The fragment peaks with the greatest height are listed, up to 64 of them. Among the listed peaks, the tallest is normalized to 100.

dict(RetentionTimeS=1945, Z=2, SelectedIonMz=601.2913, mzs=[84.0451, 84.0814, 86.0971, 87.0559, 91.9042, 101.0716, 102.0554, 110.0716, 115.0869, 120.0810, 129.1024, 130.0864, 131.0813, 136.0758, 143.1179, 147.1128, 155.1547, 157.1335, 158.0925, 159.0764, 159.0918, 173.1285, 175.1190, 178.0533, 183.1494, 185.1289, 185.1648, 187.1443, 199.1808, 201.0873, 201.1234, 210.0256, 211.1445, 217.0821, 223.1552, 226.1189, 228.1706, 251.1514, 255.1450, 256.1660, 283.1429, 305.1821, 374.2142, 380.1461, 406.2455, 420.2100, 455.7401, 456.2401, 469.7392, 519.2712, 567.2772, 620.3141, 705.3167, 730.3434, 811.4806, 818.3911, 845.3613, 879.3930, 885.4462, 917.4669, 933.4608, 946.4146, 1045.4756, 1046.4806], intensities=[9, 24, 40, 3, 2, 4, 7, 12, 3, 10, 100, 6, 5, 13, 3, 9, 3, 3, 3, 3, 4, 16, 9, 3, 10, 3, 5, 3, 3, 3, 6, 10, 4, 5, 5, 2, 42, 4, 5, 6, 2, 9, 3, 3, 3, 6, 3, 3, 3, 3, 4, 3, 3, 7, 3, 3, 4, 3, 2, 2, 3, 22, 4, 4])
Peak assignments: 147.1128 (y1 +K); 305.1821 (y3 +SA); 420.2100 (y4 +D); 567.2772 (y5 +F); 730.3434 (y6 +Y); 845.3613 (y7 +D); 946.4146 (y8 +T); 1045.4756 (y9 +V); 256.1660 (b2 +[Carbamidomethyl]-VV); 130.0864 (y1-NH3); 201.1234 (y2-NH3); 879.3930 (b7-H2O); 129.1024 (a1); 228.1706 (a2); 131.0813 (int SA-CO); 159.0764 (int SA); 217.0821 (int TD); 380.1461 (int TDY); 84.0814 (imm K-NH3); 120.0810 (imm F); 136.0758 (imm Y); 1046.4806 (y9 iso1)
Proposed sequence: [Carbamidomethyl]-VVTDYFDSAK, very likely
Theoretical neutral mass: 1200.5663 Da; Precursor mass error: +1.5 ppm; Backbone bonds with an ion: 8 of 9; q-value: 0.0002; Measured neutral mass: 1200.568 Da; Order taken from the database: S8-A9

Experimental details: The digestion used trypsin. Spectra from Q Exactive HF, fragmentation method HCD.